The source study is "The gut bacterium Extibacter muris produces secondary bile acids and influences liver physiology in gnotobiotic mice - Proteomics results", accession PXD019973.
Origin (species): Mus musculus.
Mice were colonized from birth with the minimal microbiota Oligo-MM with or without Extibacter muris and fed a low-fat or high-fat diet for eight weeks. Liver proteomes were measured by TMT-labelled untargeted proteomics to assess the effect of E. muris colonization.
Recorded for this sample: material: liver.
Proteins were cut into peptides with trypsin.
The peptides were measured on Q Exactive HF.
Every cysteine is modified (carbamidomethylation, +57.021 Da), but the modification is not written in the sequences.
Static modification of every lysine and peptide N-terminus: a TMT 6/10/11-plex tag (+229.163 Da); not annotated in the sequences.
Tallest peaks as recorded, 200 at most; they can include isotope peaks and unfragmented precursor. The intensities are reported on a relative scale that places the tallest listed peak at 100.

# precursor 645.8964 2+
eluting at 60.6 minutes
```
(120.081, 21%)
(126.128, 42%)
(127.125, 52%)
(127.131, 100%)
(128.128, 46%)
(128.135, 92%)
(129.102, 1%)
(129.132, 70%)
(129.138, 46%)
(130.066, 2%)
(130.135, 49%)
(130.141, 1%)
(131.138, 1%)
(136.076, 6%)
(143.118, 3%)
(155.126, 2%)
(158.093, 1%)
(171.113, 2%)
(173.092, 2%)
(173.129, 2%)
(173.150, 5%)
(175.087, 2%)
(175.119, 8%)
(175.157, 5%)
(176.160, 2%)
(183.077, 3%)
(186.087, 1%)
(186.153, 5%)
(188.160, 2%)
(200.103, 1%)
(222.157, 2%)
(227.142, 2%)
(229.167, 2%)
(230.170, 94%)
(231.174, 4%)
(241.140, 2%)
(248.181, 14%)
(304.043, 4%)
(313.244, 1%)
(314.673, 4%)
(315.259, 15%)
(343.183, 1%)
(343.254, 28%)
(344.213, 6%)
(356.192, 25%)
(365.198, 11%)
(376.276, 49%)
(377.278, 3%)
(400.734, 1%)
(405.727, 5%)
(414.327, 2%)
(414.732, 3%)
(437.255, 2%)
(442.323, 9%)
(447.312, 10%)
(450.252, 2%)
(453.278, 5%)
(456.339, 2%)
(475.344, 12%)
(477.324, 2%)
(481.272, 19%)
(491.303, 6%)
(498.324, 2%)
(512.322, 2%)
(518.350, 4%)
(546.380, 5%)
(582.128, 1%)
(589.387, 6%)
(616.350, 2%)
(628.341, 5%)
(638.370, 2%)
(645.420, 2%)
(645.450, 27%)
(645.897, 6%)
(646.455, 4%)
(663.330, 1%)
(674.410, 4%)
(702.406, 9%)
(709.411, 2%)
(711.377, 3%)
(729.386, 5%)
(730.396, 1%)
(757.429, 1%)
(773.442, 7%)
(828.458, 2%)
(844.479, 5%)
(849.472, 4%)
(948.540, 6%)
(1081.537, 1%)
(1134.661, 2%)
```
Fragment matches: reporter ion (127.131) | intact tag (230.170) | reporter ion (128.135) | reporter ion (129.132) | reporter ion (127.125) | y1 (376.276) | reporter ion (130.135) | reporter ion (129.138) | reporter ion (128.128) | reporter ion (126.128) | b1 (343.254) | a1 (315.259) | y2 (447.312) | b4 (702.406) | b2 (442.323) | b5 (773.442) | y4 (589.387) | parent^2 (645.897) | y7 (948.540) | b6 (844.479) | y6 (849.472) | y3 (518.350) | intact tag isotope (231.174) | a4 (674.410) | y1 isotope (377.278) | a2 (414.327) | reporter ion (130.141) | reporter ion (131.138)
Shortlist:
1. IVMEAAAK, secure, 99%
Theoretical neutral mass: 1289.7783 Da
Intensity explained: 73%